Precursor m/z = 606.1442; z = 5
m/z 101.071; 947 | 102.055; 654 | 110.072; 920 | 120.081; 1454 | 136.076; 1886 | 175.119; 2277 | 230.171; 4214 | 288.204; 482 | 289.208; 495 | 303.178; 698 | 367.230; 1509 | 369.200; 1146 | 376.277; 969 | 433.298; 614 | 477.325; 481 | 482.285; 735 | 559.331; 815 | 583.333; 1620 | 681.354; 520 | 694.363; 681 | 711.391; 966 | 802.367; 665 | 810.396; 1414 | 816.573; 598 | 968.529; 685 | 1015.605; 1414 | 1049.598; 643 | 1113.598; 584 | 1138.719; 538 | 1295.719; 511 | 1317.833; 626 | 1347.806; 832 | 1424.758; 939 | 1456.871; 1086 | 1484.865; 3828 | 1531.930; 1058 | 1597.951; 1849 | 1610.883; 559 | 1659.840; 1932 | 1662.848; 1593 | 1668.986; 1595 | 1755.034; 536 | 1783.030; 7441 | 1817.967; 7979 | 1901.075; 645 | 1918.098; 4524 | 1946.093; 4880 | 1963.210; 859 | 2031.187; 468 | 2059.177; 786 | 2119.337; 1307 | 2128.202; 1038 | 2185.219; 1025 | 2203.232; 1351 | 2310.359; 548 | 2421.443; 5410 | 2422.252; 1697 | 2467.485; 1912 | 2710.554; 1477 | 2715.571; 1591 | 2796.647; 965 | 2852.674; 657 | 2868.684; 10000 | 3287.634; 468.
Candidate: [TMT6plex]-K[TMT6plex]C[Carbamidomethyl]ENK[TMT6plex]HIANYISGIQTIGHR (0.99)
Mods: a TMT 6/10/11-plex tag on the N-terminus, a TMT 6/10/11-plex tag on K1, carbamidomethylation on C2 and a TMT 6/10/11-plex tag on K5
Precursor error: -0.2 ppm
Explained intensity: 47%
From protein: Splicing factor 3B subunit 3 (SF3B3, Q15393)
Position in protein: 980-999
Observed mass: 3025.685 Da
Residues the ladder does not order: K1-K5, S12-G13, G18-H19
Fragment matches:
101.071  immonium Q
102.055  immonium E
110.072  immonium H
136.076  immonium Y
175.119  y1
230.171  tag ion
369.200  y3
482.285  y4
583.333  y5
694.363  y6-NH3
711.391  y6
968.529  y9
1347.806  b5
1456.871  a6
1484.865  b6
1597.951  b7
1668.986  b8
1755.034  a9
1783.030  b9
1918.098  a10
1946.093  b10
2031.187  a11
2059.177  b11
2128.202  b12-H2O
2185.219  b13-H2O
2203.232  b13
2422.252  y19-H2O

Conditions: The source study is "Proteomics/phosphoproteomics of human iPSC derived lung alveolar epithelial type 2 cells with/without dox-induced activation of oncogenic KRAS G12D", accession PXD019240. Derived from Homo sapiens. Sample details: strain: iPSC line with NKX2-1 GFP and SFTPC tdTomato reporters; material: iPSC-derived alveolar epithelial type 2 cells; genotype: doxycycline-inducible KRAS G12D in AAVS1; extract: whole proteome; tmt mix: doxycycline vs vehicle. The protease here was trypsin. Run on Q Exactive HF-X. These are deconvoluted peaks, so an ion of higher charge, the precursor included, can appear at its 1+ m/z.